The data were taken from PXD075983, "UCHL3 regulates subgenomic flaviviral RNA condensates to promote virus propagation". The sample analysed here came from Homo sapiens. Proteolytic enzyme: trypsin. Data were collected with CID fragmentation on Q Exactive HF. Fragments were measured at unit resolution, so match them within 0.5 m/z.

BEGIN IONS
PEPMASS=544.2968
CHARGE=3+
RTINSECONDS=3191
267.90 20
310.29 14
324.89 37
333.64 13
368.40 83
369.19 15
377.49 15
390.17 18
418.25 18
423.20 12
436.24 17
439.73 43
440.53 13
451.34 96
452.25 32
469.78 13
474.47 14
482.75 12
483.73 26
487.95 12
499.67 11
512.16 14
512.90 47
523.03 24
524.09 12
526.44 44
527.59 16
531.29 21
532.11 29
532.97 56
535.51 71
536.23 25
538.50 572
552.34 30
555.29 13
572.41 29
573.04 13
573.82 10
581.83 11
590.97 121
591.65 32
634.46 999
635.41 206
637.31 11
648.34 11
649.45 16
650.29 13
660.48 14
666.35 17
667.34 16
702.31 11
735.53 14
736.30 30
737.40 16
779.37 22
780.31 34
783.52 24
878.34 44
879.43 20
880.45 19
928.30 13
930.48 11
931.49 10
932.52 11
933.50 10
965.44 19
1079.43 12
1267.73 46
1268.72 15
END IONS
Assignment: [TMTpro]-ETDEVSNTK[TMTpro]
Conf.: 99%
Mods: a TMTpro tag on the N-terminus and a TMTpro tag on K9; Error: -1.3 ppm; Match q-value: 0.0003; From protein: Protein PRRC2C (PRRC2C, Q9Y520); Location: 366-374; Measured neutral mass: 1629.869 Da
Labelled peaks:
368.40 y4-H2O^2+
439.73 b5^2+
451.34 y1
452.25 y1 iso1
531.29 b7-H2O^2+
538.50 parent-H2O^3+
552.34 y2
590.97 b8^2+
779.37 b4
878.34 b5
879.43 b5 iso1